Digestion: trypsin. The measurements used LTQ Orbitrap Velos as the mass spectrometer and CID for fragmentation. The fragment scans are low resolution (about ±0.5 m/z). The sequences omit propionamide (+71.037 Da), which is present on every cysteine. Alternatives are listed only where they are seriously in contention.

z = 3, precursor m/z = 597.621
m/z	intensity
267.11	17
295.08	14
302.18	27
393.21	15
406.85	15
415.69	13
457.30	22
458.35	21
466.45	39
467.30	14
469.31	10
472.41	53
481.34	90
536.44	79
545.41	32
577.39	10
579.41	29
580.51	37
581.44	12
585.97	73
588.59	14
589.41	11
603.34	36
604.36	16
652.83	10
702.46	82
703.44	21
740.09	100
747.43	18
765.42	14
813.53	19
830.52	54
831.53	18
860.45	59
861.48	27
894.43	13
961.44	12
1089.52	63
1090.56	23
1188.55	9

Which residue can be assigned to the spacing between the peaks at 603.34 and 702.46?
The spacing comes out at 99.12. That corresponds to valine (V), residue mass 99.07.

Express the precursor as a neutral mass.
First m/z − 1.00728, then × 3: 1789.841 Da.

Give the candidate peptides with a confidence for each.
FFCYDLTQVPLMDK
Confidence: very strong
Other candidates: none

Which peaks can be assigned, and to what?
295.08 → b2
302.18 → y5++
393.21 → y3
406.85 → y7-H2O++
415.69 → y7++
457.30 → y8-H2O++
466.45 → y8++
469.31 → b3
472.41 → b7-H2O++
481.34 → b7++
536.44 → b8-H2O++
545.41 → b8++
580.51 → y10++
585.97 → b9-H2O++
603.34 → y5
702.46 → y6
703.44 → y6 13C
740.09 → y12-H2O++
747.43 → b5
765.42 → b12++
813.53 → y7-NH3 or y13-H2O++
830.52 → y7
831.53 → y7 13C
860.45 → b6
861.48 → b6 13C
961.44 → b7
1089.52 → b8
1090.56 → b8 13C
1188.55 → b9

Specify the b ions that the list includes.
b2, b3, b5, b6, b7, b8, b9 and b12.

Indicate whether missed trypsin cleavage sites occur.
Zero.

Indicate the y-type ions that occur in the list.
y3, y5, y6, y7, y8 and y10.